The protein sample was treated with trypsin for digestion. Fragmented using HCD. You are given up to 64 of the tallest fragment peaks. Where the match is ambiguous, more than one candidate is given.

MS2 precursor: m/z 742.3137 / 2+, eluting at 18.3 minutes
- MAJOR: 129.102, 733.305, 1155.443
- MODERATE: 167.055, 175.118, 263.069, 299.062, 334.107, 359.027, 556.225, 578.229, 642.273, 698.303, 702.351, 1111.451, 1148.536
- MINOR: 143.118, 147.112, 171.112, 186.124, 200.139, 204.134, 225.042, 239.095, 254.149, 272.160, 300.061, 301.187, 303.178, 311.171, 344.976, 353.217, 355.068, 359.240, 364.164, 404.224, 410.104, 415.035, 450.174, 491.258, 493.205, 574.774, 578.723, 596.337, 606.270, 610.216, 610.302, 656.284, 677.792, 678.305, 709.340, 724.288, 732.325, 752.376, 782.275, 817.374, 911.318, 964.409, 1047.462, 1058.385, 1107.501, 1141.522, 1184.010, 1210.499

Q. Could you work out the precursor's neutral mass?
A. 1482.613 Da, calculated as (m/z − 1.00728) × 2.

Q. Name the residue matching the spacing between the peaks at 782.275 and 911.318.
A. The gap comes to 129.043. The residue that fits is glutamate (E), residue mass 129.043.

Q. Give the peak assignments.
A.
129.10 y1-H2O
1155.44 y9
733.31 prec-H2O++
702.35 b6
642.27 y10++
578.23 y9++
364.16 y3
147.11 y1
311.17 b3-H2O
677.79 y11++
782.28 y6
204.13 y2
1058.39 y8
186.12 y2-H2O
301.19 a3
911.32 y7
493.21 y4

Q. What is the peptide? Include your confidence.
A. EAKPFEC[Carbamidomethyl]EEC[Carbamidomethyl]GK (almost certain)

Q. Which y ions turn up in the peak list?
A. y1, y2, y3, y4, y6, y7, y8, y9, y10 and y11.

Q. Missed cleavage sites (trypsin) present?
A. No.

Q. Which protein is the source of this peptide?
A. Zinc finger protein 275 (ZNF275, Q9NSD4), residues 177 to 188.